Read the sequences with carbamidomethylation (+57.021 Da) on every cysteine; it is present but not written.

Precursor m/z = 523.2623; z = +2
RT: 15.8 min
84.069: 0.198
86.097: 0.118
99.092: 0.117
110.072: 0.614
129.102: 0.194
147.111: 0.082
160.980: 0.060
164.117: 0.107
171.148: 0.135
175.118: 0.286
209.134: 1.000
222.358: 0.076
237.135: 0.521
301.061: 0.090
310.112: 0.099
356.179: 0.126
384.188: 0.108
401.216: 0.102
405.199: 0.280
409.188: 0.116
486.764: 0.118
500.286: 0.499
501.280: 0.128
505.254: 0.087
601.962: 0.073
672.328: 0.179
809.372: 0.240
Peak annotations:
ion	m/z
y1 +R	175.12
y3 +PE	401.22
y4 +V	500.29
y6 +GD	672.33
y7++ +H	405.20
b2 +HV	237.14
y3-NH3	384.19
b3-H2O	356.18
immonium H	110.07
Possible sequences: {"HVHGDVPER": "almost certain, 99%"}
Modifications: none | Monoisotopic mass: 1044.5101 Da | Precursor error: -0.0 ppm | Explained intensity: 47% | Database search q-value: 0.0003 | Organism: Streptococcus pneumoniae | Precursor neutral mass: 1044.510 Da | Order not fixed by the main ion series: H1-V2, G4-D5, P7-E8

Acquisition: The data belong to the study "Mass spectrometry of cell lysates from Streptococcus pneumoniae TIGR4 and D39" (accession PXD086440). The study's record names Streptococcus pneumoniae TIGR4 and Streptococcus pneumoniae D39. Sample conditions: strain: TIGR4; genotype: wild type; material: cell lysate; extract: size-exclusion fractions 4-5, >10 kDa, SDS-PAGE band. The digesting enzyme was trypsin. Measured on Q Exactive HF.